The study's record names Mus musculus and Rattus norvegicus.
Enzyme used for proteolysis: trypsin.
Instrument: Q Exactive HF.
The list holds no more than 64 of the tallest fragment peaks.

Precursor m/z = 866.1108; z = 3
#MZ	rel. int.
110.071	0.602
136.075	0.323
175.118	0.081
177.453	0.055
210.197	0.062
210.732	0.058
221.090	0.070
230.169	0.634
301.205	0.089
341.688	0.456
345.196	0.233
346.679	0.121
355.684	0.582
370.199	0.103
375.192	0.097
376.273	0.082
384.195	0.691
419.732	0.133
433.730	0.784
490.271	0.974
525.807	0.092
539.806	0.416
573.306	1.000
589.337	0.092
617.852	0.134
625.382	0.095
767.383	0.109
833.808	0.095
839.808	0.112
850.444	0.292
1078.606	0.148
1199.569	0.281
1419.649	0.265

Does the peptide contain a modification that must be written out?
Yes. Present: a TMT 6/10/11-plex tag on the N-terminus and a TMT 6/10/11-plex tag on K20.

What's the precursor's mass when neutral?
2595.311 Da = 3 × (m/z − 1.00728).

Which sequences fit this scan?
[TMT6plex]-DLDHGVLVVGYGYEGTDSNK[TMT6plex], 99%

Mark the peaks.
110.071 is immonium H, 136.075 is immonium Y, 221.090 is internal GY, 230.169 is whole tag, 345.196 is b(1), 346.679 is b(4)-H2O(2+), 355.684 is b(4)(2+), 375.192 is b(5)-H2O(2+), 376.273 is y(1), 384.195 is b(5)(2+), 433.730 is b(6)(2+), 490.271 is b(7)(2+), 539.806 is b(8)(2+), 573.306 is b(3), 589.337 is b(9)(2+), 617.852 is b(10)(2+), 767.383 is b(5), 850.444 is y(6), 1078.606 is b(8), 1199.569 is y(9), 1419.649 is y(11)

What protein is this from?
Procathepsin L (Ctsl, P07154, Rattus norvegicus), residues 273 to 292.

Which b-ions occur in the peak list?
b1, b3, b4, b5, b6, b7, b8, b9 and b10.

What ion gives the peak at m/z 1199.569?
The peak at m/z 1199.569 is assigned to y(9), which represents the last 9 residues (GYEGTDSNK), charge 1+.